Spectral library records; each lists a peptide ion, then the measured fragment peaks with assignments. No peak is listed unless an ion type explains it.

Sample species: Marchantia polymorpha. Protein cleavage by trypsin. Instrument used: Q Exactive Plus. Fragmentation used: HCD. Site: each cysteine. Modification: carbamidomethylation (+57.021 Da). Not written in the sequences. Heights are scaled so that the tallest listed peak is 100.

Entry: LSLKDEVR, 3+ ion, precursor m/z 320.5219
'101.1075' '7' [immonium K]
'102.0552' '15' [immonium E]
'158.0922' '8' [y_1-NH3]
'173.1284' '100' [a_2]
'175.1186' '32' [y_1]
'201.1231' '11' [b_2]
'274.1866' '33' [y_2]
'315.1659' '26' [y_5-NH3++]
'323.6795' '43' [y_5++]
'380.2218' '14' [y_6++]
'403.2284' '32' [y_3]
'423.7373' '39' [y_7++]
'518.2563' '72' [y_4]
'646.3525' '66' [y_5]
Probability: 99%

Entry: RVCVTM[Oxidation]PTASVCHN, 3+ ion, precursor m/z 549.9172
'104.0530' '24' [immonium M]
'110.0716' '90' [immonium H]
'112.0870' '14' [immonium R-NH3]
'120.0807' '43' [b_2-NH3++]
'133.0430' '14' [immonium C(cam)]
'133.0606' '12' [y_1]
'208.6065' '10' [b_3++]
'270.1207' '48' [y_2]
'299.6599' '100' [b_5-H2O++]
'308.6653' '19' [b_5++]
'373.1780' '30' [b_6-H2O++]
'413.1257' '12' [y_3-NH3]
'416.2068' '31' [b_3]
'430.1513' '39' [y_3]
'443.1980' '17' [y_8++]
'487.2795' '18' [a_4]
'515.2759' '34' [b_4]
'528.5870' '19' [parent-CH4SO+++]
'529.2144' '15' [y_4]
'543.9141' '24' [parent-H2O+++]
'598.3140' '71' [b_5-H2O]
'687.2870' '57' [y_6]
'763.3585' '68' [b_6]
'788.3301' '23' [y_7]
'867.3726' '12' [y_8-H2O]
'885.3871' '48' [y_8]
Probability: 99%

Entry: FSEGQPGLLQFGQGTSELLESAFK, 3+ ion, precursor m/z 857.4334
'101.0708' '23' [immonium Q]
'102.0546' '9' [immonium E]
'120.0802' '100' [immonium F]
'129.1015' '14' [y_1-H2O]
'130.0861' '11' [y_1-NH3]
'147.1119' '22' [y_1]
'155.0809' '7' [int PG]
'186.0863' '24' [int GQ]
'189.0861' '7' [int TS]
'205.0952' '8' [int FG]
'207.1116' '12' [a_2]
'215.1382' '9' [int EL-CO]
'217.0804' '18' [int SE]
'217.0979' '7' [b_2-H2O]
'235.1061' '19' [b_2]
'242.1483' '28' [int LQ]
'243.1062' '6' [int GQG]
'243.1306' '7' [int EL]
'268.1632' '23' [int PGL]
'274.1006' '8' [int SEG]
'276.1325' '8' [int QF]
'294.1794' '24' [y_2]
'297.1175' '20' [int EGQ-H2O]
'315.1287' '10' [int EGQ]
'333.1540' '22' [int QFG]
'346.1373' '20' [b_3-H2O]
'364.1465' '12' [b_3]
'365.2149' '11' [y_3]
'381.2453' '13' [int PGLL]
'402.1617' '13' [int SEGQ]
'421.1688' '7' [b_4]
'452.2483' '34' [y_4]
'509.3059' '31' [int PGLLQ]
'531.2159' '20' [b_5-H2O]
'532.2041' '16' [b_5-NH3]
'549.2253' '52' [b_5]
'581.2889' '35' [y_5]
'646.3257' '14' [y_12-H2O++]
'656.3762' '21' [int PGLLQF]
'675.3317' '9' [y_13-NH3++]
'694.3721' '42' [y_6]
'703.2902' '6' [b_7]
'748.8647' '6' [y_14-NH3++]
'798.3705' '11' [b_8-H2O]
'807.4590' '32' [y_7]
'812.3902' '14' [y_15-H2O++]
'816.3781' '31' [b_8]
'929.4702' '15' [b_9]
'936.4937' '19' [y_8]
'1002.5208' '38' [y_19-H2O++]
'1011.5225' '76' [y_19++]
'1023.5332' '47' [y_9]
'1057.5203' '23' [b_10]
'1124.5647' '20' [y_10]
'1163.5759' '11' [y_11-H2O]
'1164.5553' '6' [y_11-NH3]
'1181.5977' '72' [y_11]
'1292.6245' '10' [y_12-NH3]
'1309.6426' '11' [y_12]
'1348.6691' '7' [y_13-H2O]
'1366.6733' '33' [y_13]
'1496.7241' '7' [y_14-NH3]
Probability: 99%